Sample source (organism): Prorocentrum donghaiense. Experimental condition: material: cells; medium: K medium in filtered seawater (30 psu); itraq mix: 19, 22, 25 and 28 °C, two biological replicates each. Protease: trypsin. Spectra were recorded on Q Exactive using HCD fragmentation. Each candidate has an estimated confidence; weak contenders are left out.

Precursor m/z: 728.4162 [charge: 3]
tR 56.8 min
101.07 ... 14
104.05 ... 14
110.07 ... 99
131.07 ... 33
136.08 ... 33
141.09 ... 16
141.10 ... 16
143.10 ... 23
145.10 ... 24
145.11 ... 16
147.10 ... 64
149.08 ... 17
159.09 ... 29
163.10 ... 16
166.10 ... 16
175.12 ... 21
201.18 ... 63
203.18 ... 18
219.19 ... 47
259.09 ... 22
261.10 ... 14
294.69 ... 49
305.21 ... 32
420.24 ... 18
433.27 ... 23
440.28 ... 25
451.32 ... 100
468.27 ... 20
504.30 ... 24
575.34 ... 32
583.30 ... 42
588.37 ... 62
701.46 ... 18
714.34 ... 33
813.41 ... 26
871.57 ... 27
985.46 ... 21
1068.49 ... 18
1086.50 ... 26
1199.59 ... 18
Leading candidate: (+304.21)-YN(+0.98)MVGDTLIGIIHK(+304.21)
P(correct): 60%
Not ruled out: (+304.21)-YN(+0.98)MVGDTLLGIIHK(+304.21) (35%)
I/L variants: identical fragment masses.
Neutral mass: 2182.227 Da
Peak labels, taking the likeliest candidate: 104.05 imm. M, 110.07 imm. H, 136.08 imm. Y, 294.69 y2(2+), 305.21 whole tag, 440.28 a1, 451.32 y1, 468.27 b1, 583.30 b2, 588.37 y2, 701.46 y3, 714.34 b3, 813.41 b4, 871.57 y5, 985.46 b6, 1068.49 b7-H2O, 1086.50 b7, 1199.59 b8